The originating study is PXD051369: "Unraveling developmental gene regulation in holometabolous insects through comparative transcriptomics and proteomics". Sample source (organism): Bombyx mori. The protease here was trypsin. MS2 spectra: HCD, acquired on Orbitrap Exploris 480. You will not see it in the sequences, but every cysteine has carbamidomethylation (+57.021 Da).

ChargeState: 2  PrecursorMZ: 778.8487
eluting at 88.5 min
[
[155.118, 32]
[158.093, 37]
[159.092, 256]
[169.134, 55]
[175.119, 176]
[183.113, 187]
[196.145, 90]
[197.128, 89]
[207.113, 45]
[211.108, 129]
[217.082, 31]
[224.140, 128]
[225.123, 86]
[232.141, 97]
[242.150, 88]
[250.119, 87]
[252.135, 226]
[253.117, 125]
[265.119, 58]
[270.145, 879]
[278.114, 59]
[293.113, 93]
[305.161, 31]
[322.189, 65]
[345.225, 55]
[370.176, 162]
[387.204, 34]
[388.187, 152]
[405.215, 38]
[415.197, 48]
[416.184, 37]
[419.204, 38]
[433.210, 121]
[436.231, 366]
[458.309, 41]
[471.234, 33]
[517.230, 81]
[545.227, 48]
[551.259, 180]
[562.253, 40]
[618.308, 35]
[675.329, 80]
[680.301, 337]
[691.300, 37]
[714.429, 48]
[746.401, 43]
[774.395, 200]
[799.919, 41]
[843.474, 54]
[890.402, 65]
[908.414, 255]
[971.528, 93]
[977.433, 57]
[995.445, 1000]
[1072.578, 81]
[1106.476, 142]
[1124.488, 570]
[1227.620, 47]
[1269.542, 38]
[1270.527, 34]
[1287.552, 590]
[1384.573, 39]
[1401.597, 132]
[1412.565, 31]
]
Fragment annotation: nothing assigned
Putative peptide: none found
Precursor neutral mass: 1555.683 Da